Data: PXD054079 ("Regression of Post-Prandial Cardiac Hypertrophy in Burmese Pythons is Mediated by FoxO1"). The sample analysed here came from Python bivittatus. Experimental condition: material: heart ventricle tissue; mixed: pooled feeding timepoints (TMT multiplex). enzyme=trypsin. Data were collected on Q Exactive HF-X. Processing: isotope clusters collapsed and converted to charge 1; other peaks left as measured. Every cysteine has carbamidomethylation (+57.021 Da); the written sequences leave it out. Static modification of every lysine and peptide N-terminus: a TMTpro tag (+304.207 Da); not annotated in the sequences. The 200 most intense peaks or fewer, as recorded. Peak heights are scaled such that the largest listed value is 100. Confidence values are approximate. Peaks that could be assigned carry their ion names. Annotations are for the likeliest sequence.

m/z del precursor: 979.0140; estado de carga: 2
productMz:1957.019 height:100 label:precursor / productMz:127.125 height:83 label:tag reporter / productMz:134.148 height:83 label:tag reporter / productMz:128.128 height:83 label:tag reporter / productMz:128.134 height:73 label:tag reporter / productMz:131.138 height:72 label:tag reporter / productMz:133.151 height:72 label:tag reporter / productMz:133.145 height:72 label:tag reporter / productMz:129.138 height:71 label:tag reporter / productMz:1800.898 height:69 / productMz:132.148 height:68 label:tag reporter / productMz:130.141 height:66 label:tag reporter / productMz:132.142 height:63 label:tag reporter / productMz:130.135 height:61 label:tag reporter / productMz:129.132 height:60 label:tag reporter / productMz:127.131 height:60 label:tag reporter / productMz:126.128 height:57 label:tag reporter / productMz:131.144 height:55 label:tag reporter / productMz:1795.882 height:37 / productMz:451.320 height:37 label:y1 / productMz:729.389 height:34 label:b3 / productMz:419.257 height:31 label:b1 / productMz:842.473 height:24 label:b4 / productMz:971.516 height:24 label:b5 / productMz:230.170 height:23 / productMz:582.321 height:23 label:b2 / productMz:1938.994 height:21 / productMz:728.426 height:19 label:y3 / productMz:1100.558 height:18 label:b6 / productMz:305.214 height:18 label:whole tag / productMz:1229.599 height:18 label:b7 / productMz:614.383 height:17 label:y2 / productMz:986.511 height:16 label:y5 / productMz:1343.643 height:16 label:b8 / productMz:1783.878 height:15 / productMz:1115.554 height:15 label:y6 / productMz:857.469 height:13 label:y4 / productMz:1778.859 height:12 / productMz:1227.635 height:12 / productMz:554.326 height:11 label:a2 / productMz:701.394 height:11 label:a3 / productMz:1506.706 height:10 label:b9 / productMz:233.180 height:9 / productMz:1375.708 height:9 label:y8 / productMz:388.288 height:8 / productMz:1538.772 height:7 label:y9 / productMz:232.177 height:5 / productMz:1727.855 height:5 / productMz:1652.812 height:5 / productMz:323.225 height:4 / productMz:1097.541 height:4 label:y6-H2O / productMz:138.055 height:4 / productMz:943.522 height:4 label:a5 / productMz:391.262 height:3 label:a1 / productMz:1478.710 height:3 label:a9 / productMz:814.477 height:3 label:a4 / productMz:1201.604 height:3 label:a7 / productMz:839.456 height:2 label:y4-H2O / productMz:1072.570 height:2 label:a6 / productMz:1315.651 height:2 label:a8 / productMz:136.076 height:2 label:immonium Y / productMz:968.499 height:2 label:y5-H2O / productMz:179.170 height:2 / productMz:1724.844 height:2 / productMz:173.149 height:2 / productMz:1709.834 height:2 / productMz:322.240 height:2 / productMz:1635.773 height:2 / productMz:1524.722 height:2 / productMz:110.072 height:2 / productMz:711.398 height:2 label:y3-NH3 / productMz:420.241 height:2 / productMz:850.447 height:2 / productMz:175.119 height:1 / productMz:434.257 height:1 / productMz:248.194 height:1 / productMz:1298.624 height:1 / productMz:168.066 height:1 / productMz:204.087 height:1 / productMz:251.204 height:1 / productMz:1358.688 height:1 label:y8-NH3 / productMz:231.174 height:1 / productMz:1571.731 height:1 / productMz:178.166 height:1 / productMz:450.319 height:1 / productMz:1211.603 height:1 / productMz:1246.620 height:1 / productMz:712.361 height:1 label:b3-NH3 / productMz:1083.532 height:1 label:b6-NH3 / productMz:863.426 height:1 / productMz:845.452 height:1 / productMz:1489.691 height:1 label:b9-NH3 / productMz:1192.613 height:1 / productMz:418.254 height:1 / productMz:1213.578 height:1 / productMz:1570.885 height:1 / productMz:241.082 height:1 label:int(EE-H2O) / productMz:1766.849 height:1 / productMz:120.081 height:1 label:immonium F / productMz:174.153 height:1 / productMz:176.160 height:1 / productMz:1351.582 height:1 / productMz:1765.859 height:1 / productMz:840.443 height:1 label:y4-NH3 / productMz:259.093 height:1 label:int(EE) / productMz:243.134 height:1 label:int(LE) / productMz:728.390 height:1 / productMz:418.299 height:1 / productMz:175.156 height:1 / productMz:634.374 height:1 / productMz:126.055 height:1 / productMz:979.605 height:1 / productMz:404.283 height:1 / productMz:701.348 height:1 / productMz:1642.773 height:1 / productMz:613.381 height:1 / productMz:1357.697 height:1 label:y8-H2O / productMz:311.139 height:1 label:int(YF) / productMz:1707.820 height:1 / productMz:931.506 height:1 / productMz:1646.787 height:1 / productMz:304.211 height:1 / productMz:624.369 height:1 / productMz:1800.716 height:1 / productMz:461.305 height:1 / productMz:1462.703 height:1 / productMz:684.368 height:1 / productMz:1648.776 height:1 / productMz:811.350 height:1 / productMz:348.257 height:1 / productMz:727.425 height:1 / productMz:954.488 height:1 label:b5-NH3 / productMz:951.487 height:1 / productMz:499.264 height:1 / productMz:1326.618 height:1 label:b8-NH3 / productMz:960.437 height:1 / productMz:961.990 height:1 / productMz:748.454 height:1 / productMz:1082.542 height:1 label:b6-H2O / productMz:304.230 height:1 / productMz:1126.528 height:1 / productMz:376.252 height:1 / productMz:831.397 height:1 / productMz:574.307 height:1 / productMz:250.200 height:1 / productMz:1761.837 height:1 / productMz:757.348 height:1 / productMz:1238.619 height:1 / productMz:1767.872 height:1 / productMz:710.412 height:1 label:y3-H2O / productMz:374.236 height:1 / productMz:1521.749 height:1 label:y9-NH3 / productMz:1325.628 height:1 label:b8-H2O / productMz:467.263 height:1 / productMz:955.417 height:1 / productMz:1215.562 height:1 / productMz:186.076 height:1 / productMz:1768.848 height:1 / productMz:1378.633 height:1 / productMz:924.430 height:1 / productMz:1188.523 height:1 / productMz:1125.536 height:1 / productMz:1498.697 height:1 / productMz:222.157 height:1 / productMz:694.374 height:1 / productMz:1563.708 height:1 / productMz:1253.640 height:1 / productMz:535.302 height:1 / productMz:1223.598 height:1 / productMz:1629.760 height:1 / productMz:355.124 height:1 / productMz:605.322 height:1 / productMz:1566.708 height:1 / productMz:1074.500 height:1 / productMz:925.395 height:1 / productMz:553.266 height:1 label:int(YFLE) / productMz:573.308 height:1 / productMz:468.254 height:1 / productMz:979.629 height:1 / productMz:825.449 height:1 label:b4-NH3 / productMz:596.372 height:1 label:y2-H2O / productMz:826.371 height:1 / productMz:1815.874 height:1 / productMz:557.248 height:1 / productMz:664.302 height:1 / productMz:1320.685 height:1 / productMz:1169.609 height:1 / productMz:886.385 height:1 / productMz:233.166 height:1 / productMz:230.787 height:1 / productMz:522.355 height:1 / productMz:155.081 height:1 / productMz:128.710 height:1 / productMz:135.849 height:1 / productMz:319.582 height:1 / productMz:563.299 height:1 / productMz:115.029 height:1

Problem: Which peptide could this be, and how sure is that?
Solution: NYFLEEENYK
ID confidence: 0.99

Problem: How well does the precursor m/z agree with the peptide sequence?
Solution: From the calculated m/z, 979.0136, an error of +0.4 ppm follows.